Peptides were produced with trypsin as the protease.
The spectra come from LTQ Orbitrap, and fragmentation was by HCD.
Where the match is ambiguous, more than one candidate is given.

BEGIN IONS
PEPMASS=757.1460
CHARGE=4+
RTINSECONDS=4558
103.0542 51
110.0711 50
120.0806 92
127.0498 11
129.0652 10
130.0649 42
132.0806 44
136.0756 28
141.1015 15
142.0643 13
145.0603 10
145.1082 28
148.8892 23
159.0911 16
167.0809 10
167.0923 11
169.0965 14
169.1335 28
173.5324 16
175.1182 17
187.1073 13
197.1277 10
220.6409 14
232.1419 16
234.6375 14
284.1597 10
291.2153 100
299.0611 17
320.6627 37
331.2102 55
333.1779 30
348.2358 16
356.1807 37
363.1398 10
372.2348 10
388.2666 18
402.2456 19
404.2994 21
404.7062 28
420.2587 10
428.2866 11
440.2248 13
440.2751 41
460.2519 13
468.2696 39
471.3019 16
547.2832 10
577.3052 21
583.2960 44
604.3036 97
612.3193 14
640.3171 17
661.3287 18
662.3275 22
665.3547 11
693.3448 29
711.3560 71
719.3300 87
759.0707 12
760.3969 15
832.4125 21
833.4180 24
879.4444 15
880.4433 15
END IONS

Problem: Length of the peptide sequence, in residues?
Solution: 27 amino acid residues.

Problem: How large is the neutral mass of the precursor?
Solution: Neutral mass = 4 × (m/z − 1.00728) = 3024.555 Da.

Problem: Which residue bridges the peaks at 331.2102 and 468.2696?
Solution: The difference is 137.0594, which corresponds to histidine (H), residue mass 137.0589.

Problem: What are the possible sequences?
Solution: [iTRAQ4plex]-SVHN[Deamidated]GAPAPVSGEK[iTRAQ4plex]DVVFLLDGSEGVR (99%)

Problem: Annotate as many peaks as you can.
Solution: 604.3036: y6; 120.0806: imm. F; 719.3300: y7; 711.3560: b6; 331.2102: b2; 110.0711: imm. H; 583.2960: b4; 440.2751: a3; 468.2696: b3; 356.1807: b6^2+; 320.6627: b5^2+; 693.3448: b6-18; 145.1082: intact tag; 404.7062: b7^2+; 169.1335: internal PV-28; 832.4125: y8; 402.2456: internal EK[iTRAQ4plex]; 175.1182: y1; 640.3171: b5; 232.1419: b1; 880.4433: b8 M+1; 141.1015: internal AP-28; 879.4444: b8; 169.0965: internal AP; 234.6375: b3^2+; 612.3193: b16^3+; 187.1073: internal VS; 440.2248: b8^2+; 460.2519: y4; 127.0498: internal SG-18; 547.2832: y5; 284.1597: internal PVS; 129.0652: internal GA; 197.1277: internal PV; 145.0603: internal SG

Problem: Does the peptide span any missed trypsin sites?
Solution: The peptide has 1, after K14.

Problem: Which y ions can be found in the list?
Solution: y1, y4, y5, y6, y7 and y8.

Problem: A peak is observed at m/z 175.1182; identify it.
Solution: m/z 175.1182 is y1: the last residue (R), charge 1+.